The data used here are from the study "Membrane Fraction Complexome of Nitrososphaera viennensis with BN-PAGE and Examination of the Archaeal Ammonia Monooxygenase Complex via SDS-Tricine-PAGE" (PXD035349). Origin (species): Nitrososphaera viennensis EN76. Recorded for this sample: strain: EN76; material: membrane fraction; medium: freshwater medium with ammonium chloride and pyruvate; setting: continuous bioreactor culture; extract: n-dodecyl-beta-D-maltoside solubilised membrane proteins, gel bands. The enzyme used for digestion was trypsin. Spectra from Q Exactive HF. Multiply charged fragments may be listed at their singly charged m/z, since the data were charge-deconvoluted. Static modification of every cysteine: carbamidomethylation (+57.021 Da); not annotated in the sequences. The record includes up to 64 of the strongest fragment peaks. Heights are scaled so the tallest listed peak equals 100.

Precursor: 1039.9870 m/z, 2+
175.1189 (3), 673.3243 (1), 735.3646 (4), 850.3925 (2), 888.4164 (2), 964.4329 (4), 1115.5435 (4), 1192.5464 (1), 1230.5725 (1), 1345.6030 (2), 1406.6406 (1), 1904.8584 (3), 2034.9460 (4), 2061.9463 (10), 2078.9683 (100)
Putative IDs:
#1 VAITVNDNDLNTNPQGTDR with a sodium ion in place of a proton (+21.982 Da); the site is not settled | 40%
Observed mass: 2077.959 Da
Peaks accounted for: 175.1189: y1; 673.3243: y6; 888.4164: y8; 1115.5435: y10; 1230.5725: y11; 735.3646: b7; 964.4329: b9; 1406.6406: b13; 1904.8584: b18; 2078.9683: prec